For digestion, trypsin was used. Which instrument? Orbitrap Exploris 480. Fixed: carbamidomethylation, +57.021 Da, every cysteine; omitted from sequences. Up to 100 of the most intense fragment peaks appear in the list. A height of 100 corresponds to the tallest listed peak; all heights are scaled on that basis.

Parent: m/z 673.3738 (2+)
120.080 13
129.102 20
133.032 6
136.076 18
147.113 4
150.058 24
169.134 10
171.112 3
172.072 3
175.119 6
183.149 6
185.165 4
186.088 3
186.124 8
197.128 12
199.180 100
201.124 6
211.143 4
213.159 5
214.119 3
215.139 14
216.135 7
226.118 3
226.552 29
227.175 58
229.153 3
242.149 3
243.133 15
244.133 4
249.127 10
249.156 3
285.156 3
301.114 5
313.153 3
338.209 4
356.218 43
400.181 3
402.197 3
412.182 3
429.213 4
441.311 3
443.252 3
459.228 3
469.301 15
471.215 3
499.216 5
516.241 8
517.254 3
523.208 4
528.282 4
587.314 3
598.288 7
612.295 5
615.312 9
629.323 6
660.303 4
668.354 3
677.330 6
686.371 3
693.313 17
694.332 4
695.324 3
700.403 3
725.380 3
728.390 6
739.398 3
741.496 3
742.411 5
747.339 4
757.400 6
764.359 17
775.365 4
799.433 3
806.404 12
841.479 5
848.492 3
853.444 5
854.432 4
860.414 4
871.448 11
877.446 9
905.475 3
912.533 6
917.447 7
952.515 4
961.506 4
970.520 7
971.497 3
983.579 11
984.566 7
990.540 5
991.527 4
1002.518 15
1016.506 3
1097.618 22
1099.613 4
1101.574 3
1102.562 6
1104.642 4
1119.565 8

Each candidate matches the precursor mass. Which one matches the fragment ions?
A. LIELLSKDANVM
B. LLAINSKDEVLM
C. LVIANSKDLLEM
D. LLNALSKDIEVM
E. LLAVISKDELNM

A, that is, LIELLSKDANVM.

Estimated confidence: very high, 99%
Fragment annotation:
| m/z | ion |
|---|---|
| 150.058 | y1 |
| 249.127 | y2 |
| 677.330 | y6 |
| 764.359 | y7 |
| 877.446 | y8 |
| 990.540 | y9 |
| 1119.565 | y10 |
| 227.175 | b2 |
| 356.218 | b3 |
| 469.301 | b4 |
| 912.533 | b8 |
| 983.579 | b9 |
| 1097.618 | b10 |
| 660.303 | y6-17 |
| 747.339 | y7-17 |
| 860.414 | y8-17 |
| 1101.574 | y10-18 |
| 338.209 | b3-18 |
| 199.180 | a2 |
| 186.088 | int. AN |
| 186.124 | int. NV-28 |
| 201.124 | int. LS |
| 214.119 | int. NV |
| 215.139 | int. IE-28 |
| 216.135 | int. SK |
| 243.133 | int. IE |
| 285.156 | int. ANV |
| 301.114 | int. DAN |
| 400.181 | int. DANV |
| 402.197 | int. SKDA |
| 443.252 | int. ELLS |